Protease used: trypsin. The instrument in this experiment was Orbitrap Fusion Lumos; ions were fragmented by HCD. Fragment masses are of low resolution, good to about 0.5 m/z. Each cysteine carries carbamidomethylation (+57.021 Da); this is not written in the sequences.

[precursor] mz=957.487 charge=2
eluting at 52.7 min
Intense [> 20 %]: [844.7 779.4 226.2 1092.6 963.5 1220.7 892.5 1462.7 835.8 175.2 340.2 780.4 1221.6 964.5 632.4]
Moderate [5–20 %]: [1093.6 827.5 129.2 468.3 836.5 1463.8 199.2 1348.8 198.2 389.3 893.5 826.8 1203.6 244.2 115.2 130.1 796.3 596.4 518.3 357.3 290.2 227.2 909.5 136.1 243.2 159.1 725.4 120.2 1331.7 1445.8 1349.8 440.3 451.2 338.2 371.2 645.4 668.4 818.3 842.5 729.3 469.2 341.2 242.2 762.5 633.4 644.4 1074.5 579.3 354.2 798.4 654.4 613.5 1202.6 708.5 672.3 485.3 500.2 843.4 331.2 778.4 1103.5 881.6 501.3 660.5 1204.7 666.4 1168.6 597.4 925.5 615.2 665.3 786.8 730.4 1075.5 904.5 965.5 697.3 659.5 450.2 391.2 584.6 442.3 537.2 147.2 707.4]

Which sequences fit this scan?
LLPQNQQEAIFNEVDR, 99%

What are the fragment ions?
120.2 -> immonium F | 175.2 -> y1 | 199.2 -> a2 | 227.2 -> b2 | 290.2 -> y2 | 371.2 -> y3-H2O | 389.3 -> y3 | 500.2 -> y4-H2O | 518.3 -> y4 | 615.2 -> y5-NH3 | 632.4 -> y5 | 633.4 -> y5 M+1 | 762.5 -> y6-NH3 | 779.4 -> y6 | 780.4 -> y6 M+1 | 844.7 -> y14 2+ | 892.5 -> y7 | 893.5 -> y7 M+1 | 963.5 -> y8 | 964.5 -> y8 M+1 | 1074.5 -> y9-H2O | 1092.6 -> y9 | 1093.6 -> y9 M+1 | 1202.6 -> y10-H2O | 1203.6 -> y10-NH3 | 1204.7 -> y10-NH3 M+1 | 1220.7 -> y10 | 1221.6 -> y10 M+1 | 1331.7 -> y11-NH3 | 1348.8 -> y11 | 1349.8 -> y11 M+1 | 1445.8 -> y12-NH3 | 1462.7 -> y12 | 1463.8 -> y12 M+1